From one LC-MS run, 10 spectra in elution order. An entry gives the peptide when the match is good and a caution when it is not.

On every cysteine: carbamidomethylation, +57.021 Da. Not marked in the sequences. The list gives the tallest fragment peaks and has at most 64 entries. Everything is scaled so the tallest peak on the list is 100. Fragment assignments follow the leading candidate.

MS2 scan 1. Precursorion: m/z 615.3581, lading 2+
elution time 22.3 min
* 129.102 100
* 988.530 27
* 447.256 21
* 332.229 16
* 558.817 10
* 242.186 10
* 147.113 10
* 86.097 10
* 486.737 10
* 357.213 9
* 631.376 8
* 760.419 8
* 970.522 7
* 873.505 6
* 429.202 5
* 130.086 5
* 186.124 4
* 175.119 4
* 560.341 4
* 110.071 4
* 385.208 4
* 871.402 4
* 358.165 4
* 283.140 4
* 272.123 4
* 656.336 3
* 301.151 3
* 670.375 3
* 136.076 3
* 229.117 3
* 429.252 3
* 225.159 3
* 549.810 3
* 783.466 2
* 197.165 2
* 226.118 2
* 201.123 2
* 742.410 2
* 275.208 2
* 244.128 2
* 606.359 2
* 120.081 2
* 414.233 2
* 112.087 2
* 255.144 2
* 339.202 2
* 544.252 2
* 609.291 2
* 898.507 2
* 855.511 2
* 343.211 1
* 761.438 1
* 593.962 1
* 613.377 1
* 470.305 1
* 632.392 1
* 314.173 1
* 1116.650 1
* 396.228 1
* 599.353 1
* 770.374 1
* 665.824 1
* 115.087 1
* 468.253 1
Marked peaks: 129.102 = y1-H2O; 988.530 = y9; 242.186 = b2; 147.113 = y1; 86.097 = imm(L/I); 970.522 = b9; 130.086 = y1-NH3; 225.159 = b2-NH3; 606.359 = prec-H2O++
Candidates: {"KLAESIQAEIK": "90%"}
Modifications: none; Calculated monoisotopic mass: 1228.7027 Da; Precursor mass error: -0.9 ppm; Bond coverage: 3 of 10

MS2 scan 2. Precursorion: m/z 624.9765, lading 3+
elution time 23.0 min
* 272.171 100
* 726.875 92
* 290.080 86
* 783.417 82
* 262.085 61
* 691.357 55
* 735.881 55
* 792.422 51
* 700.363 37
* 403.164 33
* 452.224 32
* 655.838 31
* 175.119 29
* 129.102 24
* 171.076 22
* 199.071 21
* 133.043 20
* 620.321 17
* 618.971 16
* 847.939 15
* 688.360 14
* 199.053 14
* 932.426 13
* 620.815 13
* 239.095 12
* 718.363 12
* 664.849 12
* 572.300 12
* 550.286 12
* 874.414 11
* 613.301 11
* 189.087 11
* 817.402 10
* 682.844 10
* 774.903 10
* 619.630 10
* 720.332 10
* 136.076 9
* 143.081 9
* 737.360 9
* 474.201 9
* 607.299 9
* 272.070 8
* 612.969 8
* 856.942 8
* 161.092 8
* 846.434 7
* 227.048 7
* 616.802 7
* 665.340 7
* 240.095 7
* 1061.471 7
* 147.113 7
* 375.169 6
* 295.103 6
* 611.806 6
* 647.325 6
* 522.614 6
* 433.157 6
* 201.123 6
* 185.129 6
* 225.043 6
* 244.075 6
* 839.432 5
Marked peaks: nothing assigned
Candidates: unassigned

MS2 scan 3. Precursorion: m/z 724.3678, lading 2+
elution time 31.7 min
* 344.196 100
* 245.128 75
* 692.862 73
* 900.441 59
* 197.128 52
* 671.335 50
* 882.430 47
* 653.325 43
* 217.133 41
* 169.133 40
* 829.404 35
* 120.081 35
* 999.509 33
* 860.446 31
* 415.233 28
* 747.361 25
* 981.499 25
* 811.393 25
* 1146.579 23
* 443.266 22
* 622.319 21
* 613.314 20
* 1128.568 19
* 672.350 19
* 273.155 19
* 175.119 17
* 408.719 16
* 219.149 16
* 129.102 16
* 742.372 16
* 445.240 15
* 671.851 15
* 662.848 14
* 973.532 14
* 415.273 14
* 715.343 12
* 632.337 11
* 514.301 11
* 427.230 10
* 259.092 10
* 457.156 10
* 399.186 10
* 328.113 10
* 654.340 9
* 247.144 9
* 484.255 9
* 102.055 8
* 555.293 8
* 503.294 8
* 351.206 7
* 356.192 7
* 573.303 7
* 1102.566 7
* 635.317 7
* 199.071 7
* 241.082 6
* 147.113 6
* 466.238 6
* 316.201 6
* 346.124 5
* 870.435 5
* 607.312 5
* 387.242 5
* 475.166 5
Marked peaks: nothing assigned
Candidates: not identified

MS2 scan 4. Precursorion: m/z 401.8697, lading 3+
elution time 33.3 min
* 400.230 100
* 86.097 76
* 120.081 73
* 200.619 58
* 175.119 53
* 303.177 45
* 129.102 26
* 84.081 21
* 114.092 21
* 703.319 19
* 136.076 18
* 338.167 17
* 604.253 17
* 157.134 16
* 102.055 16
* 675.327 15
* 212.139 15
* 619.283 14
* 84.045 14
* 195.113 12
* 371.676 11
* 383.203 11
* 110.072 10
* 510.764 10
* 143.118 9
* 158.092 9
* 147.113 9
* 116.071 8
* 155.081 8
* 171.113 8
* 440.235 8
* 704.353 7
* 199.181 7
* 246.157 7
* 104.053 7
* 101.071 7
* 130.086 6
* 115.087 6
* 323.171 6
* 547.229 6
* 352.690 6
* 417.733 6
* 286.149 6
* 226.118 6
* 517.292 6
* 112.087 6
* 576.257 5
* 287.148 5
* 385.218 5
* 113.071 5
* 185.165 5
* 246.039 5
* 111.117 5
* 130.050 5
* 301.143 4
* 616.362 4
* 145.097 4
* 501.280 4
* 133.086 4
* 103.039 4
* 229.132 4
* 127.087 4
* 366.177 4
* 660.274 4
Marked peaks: nothing assigned
Candidates: no reliable match

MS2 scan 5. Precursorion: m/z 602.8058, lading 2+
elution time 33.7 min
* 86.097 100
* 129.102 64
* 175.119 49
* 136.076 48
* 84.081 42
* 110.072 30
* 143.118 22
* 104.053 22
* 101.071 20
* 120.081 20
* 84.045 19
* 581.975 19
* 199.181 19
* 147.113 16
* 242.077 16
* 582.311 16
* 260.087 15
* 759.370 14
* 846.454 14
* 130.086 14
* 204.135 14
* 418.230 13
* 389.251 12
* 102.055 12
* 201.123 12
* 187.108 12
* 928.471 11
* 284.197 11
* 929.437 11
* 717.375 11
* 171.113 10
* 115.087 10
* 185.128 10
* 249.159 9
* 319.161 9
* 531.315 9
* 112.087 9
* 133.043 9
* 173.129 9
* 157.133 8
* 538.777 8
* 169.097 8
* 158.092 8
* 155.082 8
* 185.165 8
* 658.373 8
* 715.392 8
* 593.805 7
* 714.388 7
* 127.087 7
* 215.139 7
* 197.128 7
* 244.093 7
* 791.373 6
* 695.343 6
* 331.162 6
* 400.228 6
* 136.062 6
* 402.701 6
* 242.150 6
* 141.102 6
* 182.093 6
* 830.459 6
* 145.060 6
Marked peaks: nothing assigned
Candidates: not identified

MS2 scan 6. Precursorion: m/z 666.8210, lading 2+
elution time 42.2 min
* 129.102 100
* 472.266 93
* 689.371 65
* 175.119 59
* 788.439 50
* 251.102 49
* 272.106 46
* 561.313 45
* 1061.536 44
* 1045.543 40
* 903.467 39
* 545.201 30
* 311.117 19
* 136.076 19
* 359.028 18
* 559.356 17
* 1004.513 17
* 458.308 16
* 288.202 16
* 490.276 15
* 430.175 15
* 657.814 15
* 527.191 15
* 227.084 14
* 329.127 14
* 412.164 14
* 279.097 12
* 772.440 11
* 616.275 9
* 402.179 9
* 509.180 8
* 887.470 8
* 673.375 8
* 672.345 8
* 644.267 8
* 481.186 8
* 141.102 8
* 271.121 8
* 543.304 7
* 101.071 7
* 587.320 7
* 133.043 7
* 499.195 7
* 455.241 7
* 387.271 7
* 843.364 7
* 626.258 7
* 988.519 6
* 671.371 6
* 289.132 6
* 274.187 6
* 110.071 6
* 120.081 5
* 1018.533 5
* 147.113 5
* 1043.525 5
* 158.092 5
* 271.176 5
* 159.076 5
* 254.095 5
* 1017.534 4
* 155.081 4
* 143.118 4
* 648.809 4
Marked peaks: nothing assigned
Candidates: none found

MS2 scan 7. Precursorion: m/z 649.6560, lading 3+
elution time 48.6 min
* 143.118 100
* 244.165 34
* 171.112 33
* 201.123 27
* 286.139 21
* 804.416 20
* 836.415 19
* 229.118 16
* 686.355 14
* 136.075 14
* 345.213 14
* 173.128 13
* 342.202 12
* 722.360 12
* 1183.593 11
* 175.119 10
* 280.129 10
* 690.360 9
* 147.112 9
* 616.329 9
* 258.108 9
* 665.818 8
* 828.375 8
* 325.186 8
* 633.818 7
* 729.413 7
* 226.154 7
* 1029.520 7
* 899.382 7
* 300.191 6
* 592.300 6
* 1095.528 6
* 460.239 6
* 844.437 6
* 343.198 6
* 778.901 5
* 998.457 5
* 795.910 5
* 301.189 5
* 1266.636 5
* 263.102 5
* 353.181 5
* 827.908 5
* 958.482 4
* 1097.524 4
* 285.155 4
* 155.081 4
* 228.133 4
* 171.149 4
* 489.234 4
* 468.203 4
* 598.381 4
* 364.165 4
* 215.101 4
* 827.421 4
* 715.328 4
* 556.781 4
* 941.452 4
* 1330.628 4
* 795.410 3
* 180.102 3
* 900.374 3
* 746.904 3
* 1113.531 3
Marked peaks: nothing assigned
Candidates: none found

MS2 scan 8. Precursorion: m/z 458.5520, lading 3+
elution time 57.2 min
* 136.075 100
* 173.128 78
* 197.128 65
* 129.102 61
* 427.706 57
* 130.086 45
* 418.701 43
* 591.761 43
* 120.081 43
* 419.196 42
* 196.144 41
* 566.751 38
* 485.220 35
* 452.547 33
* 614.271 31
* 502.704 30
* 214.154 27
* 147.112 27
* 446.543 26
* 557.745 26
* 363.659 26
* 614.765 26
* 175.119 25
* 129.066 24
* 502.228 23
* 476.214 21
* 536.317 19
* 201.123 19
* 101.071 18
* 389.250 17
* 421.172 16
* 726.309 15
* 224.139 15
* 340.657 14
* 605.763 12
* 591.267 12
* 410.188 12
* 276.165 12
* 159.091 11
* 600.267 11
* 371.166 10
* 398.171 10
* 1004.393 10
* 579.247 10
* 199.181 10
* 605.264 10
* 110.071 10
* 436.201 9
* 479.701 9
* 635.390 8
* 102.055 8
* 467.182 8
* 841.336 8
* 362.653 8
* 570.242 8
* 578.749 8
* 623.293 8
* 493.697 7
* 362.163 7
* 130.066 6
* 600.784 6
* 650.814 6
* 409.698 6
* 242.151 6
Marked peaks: nothing assigned
Candidates: no reliable match

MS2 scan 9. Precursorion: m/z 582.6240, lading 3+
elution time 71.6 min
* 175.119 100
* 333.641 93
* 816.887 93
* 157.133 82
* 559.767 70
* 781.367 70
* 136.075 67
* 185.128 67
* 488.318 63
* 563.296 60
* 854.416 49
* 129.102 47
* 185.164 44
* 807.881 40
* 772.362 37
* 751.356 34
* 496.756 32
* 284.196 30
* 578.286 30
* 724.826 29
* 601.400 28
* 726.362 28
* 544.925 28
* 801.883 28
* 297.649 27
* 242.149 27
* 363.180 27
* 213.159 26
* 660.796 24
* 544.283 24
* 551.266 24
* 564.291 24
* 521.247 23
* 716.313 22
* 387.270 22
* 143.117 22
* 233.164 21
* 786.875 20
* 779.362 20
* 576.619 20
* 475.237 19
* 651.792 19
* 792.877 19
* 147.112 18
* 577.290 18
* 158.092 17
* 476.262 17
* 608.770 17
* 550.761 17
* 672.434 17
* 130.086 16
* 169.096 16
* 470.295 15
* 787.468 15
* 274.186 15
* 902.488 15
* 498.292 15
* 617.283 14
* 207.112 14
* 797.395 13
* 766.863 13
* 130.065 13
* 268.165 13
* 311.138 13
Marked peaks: nothing assigned
Candidates: unknown

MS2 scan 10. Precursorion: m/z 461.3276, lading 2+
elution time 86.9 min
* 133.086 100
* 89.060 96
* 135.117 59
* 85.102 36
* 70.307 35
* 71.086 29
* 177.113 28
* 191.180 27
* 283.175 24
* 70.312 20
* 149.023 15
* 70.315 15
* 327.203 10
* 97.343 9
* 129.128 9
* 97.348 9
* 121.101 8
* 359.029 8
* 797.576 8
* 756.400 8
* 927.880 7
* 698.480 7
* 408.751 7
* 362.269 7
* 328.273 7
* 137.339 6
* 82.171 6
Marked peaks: nothing assigned
Candidates: not identified

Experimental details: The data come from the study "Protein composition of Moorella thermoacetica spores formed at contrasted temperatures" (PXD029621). Biological source: Moorella thermoacetica ATCC 39073. The sample: strain: ATCC 39073; material: spores; treatment: sporulation at 55 °C; medium: meat liver agar; extract: total spore protein extract. Proteins were cut into peptides with trypsin. Which instrument and fragmentation? Exactive Plus and HCD.